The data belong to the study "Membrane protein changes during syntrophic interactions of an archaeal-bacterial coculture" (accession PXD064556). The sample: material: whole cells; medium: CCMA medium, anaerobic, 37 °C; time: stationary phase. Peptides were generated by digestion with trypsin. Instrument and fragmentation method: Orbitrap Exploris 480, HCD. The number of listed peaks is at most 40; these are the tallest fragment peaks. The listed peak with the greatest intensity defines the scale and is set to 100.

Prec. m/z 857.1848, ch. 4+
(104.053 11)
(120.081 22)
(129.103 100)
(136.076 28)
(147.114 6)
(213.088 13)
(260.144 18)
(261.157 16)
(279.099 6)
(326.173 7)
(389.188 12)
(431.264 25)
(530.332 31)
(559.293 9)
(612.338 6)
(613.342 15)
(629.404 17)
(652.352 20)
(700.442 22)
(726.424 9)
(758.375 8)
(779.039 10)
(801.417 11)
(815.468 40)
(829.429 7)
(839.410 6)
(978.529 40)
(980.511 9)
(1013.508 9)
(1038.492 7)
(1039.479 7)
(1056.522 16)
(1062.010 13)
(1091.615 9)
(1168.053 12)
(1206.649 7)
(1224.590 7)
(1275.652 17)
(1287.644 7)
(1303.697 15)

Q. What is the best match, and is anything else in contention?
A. MKEGIFFGEGMKFVKDDYPDIYDAVVGLNK
Estimated confidence: 99%

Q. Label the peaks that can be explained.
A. 147.114 y1, 261.157 y2, 431.264 y4, 530.332 y5, 629.404 y6, 700.442 y7, 815.468 y8, 978.529 y9, 1091.615 y10, 1206.649 y11, 1303.697 y12, 652.352 y12 2+, 260.144 b2, 389.188 b3, 559.293 b5, 1062.010 b18 2+, 1168.053 b20 2+, 779.039 b20 3+, 1224.590 b21 2+, 129.103 y1-H2O, 213.088 int PD, 279.099 int DY, 326.173 int PDI, 104.053 imm M, 120.081 imm F, 136.076 imm Y

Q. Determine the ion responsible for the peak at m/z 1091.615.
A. It is y10 at m/z 1091.615: the last 10 residues (IYDAVVGLNK), charge 1+.

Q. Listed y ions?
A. y1, y2, y4, y5, y6, y7, y8, y9, y10, y11 and y12.